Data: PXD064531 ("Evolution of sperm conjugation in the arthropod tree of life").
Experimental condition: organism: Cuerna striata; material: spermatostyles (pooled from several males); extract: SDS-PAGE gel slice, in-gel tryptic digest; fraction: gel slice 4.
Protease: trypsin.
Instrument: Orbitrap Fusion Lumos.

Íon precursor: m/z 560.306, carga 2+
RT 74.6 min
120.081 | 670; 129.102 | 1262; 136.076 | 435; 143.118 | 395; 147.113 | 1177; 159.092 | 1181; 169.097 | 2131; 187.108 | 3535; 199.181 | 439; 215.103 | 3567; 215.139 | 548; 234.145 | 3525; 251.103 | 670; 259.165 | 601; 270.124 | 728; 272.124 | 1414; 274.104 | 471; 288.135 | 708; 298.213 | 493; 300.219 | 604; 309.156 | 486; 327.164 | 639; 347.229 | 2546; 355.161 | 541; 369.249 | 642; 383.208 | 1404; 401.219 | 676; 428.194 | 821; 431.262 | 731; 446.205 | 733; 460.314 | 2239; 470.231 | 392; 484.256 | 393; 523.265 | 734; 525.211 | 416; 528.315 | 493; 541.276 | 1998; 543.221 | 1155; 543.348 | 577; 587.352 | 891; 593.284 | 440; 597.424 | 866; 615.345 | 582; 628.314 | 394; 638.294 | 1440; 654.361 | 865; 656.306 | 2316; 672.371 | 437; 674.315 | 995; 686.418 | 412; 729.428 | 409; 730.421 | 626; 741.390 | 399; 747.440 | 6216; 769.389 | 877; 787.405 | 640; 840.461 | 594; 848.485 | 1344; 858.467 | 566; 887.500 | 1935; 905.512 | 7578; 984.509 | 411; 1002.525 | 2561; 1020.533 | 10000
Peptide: VDGTWTLISK
How sure: very high
Modifications: none | Theoretical neutral mass: 1118.5972 Da | Intensity explained: 66% | Cleavages seen: 8 of 9
Assignments: 129.102 is y1-H2O; 147.113 is y1; 159.092 is W immonium; 187.108 is a2; 215.103 is b2; 215.139 is internal TL; 234.145 is y2; 270.124 is internal TW-H2O; 272.124 is b3; 274.104 is internal DGT; 288.135 is internal TW; 347.229 is y3; 355.161 is b4-H2O; 383.208 is internal WTL-H2O; 401.219 is internal WTL; 446.205 is internal GTWT; 460.314 is y4; 543.348 is y5-H2O; 729.428 is y6-H2O; 747.440 is y6; 848.485 is y7; 887.500 is y8-H2O; 905.512 is y8; 1002.525 is y9-H2O; 1020.533 is y9